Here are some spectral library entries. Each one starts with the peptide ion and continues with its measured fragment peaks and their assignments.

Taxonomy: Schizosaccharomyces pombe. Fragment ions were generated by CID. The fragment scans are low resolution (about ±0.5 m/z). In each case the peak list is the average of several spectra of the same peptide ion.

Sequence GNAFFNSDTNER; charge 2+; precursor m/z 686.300
243.2 11 b3
304.3 7 y2
343.2 6
344.1 6
345.2 18
362.1 11 a4
373.1 12 b4-NH3
390.2 13 b4
418.3 12 y3 or y7 2+
429.1 11
431.2 17
492.4 13
519.3 23 y4
520.2 19
537.3 15 b5
556.5 6
557.4 6
565.3 16 y9 2+
566.2 5
583.2 5
589.3 7
592.1 8
600.8 17 y10 2+
611.5 5
616.3 7 y5-H2O
617.2 8 y5-NH3
620.4 6
622.7 5
631.8 5
633.6 15
634.3 41 y5
635.3 11 y5 13C
636.4 5
640.1 7
642.2 5
646.8 6
651.2 29 b6
652.2 7 b6 13C
654.1 6
655.3 10
660.2 19
669.2 77
677.5 79 precursor-H2O 2+
703.3 10 y6-H2O
704.4 7
721.3 61 y6
722.3 11 y6 13C
817.3 9 y7-H2O
818.3 10 y7-NH3
819.3 6 y7-NH3 13C
827.5 5
835.3 90 y7
836.4 21 y7 13C
853.3 6 b8
920.3 5
964.5 9 y8-H2O
965.4 13 y8-NH3
966.6 5 y8-NH3 13C
982.4 100 y8
983.4 33 y8 13C
1129.4 27 y9
1130.5 12 y9 13C
1180.6 5 b11-NH3
1197.5 5 b11
Estimated confidence: 0.99

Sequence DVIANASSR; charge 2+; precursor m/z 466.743
169.2 1
175.1 3 y1
185.1 2
187.1 26 a2
215.1 33 b2
262.2 8 y2
283.2 6
300.1 1
328.2 19 b3
349.2 20 y3
350.4 2 y3 13C
351.2 3
359.7 39 y7 2+
360.8 2
371.3 2
372.9 2
379.0 1
399.2 17 b4
401.3 1
409.2 1
414.9 2
417.1 7
420.2 13 y4
421.5 3
422.3 2
426.3 2
430.2 2
431.3 2
435.0 2
435.9 2
438.2 2
439.3 2
440.0 2
440.9 1
442.4 1
444.0 2
450.3 2
496.2 1
513.3 5 b5
514.3 6
515.3 6
516.4 2
534.2 44 y5
535.2 4 y5 13C
566.3 2
567.3 7 b6-NH3
584.3 11 b6
585.3 2 b6 13C
587.5 2
588.3 4 y6-NH3
589.8 2
605.3 88 y6
606.3 8 y6 13C
627.5 2
654.3 4 b7-NH3
671.3 6 b7
672.4 2 b7 13C
700.6 2
701.4 5 y7-NH3
705.4 4
706.4 2
718.4 100 y7
719.4 9 y7 13C
758.4 2
Estimated confidence: 0.99

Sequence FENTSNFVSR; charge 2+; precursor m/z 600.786
175.2 4 y1
186.1 7
249.1 12 a2
262.1 13 y2
271.3 4
277.1 24 b2
342.3 6
359.3 30
361.2 12 y3
391.2 5 b3
397.3 5
453.9 11 y8-H2O 2+
462.9 4
474.3 4 b4-H2O
492.3 6 b4
508.3 12 y4
509.1 4 y4 13C
532.2 3
539.4 4
540.2 4
547.6 9
548.4 3
550.4 3
560.6 4
561.2 5 b5-H2O
564.2 3
565.2 12
566.0 5
567.4 6
568.4 4
568.7 4
569.7 7
570.8 3
571.7 3
573.8 8
574.2 10
579.3 8 b5
582.7 45
583.4 40
584.4 14
588.2 8
588.9 7
589.9 4
591.7 100 precursor-H2O 2+
592.4 64
592.9 4
622.3 18 y5
623.4 4 y5 13C
675.3 3 b6-H2O
693.3 4 b6
709.3 34 y6
710.3 9 y6 13C
810.3 18 y7
811.4 6 y7 13C
823.3 5 b7-NH3
906.5 6 y8-H2O
907.5 7 y8-NH3
908.5 3 y8-NH3 13C
921.5 4
922.3 9 b8-NH3
923.4 5 b8-NH3 13C
924.5 69 y8
925.5 21 y8 13C
939.3 4
Estimated confidence: 0.99